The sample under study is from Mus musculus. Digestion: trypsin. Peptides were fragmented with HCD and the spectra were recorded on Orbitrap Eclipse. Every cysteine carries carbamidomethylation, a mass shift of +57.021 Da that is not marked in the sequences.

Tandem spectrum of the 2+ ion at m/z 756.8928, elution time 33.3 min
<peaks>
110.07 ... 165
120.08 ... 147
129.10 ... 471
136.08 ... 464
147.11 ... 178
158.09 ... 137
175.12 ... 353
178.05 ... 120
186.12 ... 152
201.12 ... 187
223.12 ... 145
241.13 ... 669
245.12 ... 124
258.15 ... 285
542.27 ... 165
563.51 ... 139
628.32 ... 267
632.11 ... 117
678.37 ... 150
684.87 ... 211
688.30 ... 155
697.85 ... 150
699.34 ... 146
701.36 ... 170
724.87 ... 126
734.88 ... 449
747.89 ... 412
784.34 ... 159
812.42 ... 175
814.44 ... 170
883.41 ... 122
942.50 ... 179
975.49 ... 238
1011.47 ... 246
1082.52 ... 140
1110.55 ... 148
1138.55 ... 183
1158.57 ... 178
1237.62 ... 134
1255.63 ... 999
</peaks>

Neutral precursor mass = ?
Applying (m/z − 1.00728) × 2 yields 1511.771 Da.

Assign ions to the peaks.
- 136.08: imm Y
- 158.09: y1-NH3
- 175.12: y1
- 201.12: LS internal
- 241.13: b2-NH3
- 245.12: y2-NH3
- 258.15: b2
- 628.32: y10^2
- 697.85: y11-NH3^2
- 699.34: b6
- 701.36: y5
- 747.89: prec-H2O^2
- 812.42: b7
- 814.44: y6
- 942.50: y7
- 975.49: b8
- 1110.55: a9
- 1138.55: b9
- 1158.57: y9
- 1237.62: y10-H2O
- 1255.63: y10

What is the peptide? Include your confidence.
TRPSEQLYYLSR
Chance of being right: 0.99
Close rivals: none

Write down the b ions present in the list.
b2, b6, b7, b8 and b9.

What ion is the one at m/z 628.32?
m/z 628.32 = y10^2; the last 10 residues (PSEQLYYLSR), charge 2+.

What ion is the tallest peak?
Peak at m/z 1255.63, assigned y10: the last 10 residues (PSEQLYYLSR), charge 1+.

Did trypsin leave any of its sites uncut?
Zero.